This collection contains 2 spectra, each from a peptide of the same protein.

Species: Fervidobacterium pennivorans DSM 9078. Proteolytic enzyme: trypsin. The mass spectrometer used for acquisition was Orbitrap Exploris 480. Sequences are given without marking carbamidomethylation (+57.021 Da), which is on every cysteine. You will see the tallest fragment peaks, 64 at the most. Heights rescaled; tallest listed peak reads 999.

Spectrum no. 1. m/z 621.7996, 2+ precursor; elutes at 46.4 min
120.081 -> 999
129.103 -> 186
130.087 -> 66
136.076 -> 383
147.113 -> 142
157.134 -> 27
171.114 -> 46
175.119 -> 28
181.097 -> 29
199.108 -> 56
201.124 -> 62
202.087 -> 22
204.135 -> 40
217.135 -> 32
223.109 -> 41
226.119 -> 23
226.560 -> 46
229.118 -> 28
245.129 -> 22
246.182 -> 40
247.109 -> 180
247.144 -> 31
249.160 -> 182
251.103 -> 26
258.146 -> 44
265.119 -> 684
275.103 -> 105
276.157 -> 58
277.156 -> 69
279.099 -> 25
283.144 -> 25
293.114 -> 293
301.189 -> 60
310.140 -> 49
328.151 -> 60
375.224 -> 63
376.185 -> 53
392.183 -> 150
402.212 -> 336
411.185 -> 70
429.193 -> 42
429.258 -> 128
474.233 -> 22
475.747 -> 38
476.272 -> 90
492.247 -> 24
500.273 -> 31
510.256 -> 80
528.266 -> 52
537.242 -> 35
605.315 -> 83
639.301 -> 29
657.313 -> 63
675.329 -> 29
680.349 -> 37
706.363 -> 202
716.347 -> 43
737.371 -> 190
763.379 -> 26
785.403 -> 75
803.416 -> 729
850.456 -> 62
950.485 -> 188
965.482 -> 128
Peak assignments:
147.11 y1+ +K
276.16 y2+ +E
375.22 y3+ +V
476.27 y4+ +T
605.32 y5+ +E
706.36 y6+ +T
803.42 y7+ +P
402.21 y7++
950.49 y8+ +F
475.75 y8++
293.11 b2+ +EY
129.10 y1-H2O+
130.09 y1-NH3+
258.15 y2-H2O+
785.40 y7-H2O+
275.10 b2-H2O+
265.12 a2+
171.11 internal PT-CO
181.10 internal PT-H2O
199.11 internal PT
201.12 internal TV
217.14 internal FP-CO
229.12 internal VE
245.13 internal FP
310.14 internal PTE-H2O
328.15 internal PTE
528.27 internal PTETV
657.31 internal PTETVE
120.08 immonium F
136.08 immonium Y
Interpretation: EYFPTETVEK, probability 99%

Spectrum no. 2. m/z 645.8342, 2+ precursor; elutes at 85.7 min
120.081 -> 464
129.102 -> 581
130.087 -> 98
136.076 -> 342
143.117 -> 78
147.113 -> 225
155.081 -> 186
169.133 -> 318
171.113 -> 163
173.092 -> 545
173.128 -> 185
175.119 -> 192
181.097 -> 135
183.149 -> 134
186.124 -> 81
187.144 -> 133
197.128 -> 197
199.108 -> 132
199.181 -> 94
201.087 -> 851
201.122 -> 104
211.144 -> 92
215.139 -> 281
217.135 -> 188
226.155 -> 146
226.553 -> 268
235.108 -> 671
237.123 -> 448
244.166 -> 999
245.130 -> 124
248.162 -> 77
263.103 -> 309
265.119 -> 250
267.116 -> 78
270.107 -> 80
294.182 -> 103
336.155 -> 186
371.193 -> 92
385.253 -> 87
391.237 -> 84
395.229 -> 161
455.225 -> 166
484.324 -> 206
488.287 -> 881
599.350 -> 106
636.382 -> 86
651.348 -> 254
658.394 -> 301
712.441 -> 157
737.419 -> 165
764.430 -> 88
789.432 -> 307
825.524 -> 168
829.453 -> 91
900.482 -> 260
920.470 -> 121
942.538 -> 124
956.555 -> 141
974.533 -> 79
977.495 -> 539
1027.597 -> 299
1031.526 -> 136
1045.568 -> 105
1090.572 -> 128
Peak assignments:
147.11 y1+ +K
244.17 y2+ +P
391.24 y3+ +F
488.29 y4+ +P
658.39 y6+ +GI
789.43 y7+ +M
920.47 y8+ +M
977.50 y9+ +G
1090.57 y10+ +I
201.09 b2+ +AE
371.19 b4+ +IG
129.10 y1-H2O+
130.09 y1-NH3+
226.16 y2-H2O+
173.09 a2+
120.08 immonium F
Interpretation: AEIGMMGIPFPK, probability 99%

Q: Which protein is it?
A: Acyl-CoA dehydrogenase (Ferpe_1160, H9UCL6).

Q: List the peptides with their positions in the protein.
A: EYFPTETVEK (35-44), AEIGMMGIPFPK (46-57).

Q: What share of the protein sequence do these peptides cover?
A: The sequence coverage is 22 of 379 residues, equal to 6%.